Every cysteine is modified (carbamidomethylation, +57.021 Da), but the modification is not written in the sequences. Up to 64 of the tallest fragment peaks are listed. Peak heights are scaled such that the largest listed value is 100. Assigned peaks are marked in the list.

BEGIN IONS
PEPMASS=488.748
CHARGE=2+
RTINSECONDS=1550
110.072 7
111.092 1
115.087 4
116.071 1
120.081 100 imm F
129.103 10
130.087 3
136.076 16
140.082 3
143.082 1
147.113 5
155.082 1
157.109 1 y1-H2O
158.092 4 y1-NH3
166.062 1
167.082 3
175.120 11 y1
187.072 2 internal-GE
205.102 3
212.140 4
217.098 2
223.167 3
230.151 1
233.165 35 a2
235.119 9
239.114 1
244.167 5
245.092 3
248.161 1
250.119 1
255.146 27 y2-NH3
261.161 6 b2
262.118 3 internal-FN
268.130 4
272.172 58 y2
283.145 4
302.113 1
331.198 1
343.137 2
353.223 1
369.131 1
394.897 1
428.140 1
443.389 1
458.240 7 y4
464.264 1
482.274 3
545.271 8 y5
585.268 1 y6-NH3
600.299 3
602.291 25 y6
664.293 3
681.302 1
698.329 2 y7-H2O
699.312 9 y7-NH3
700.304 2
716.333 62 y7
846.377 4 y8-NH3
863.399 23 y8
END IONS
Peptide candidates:
#1 IFNGSGEPR (99%)
Monoisotopic mass: 975.4774 Da | Intensity explained: 76% | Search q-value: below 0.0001

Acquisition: Experimental condition: material: cell pellet. Protease: trypsin. Note that the instrument was Q Exactive.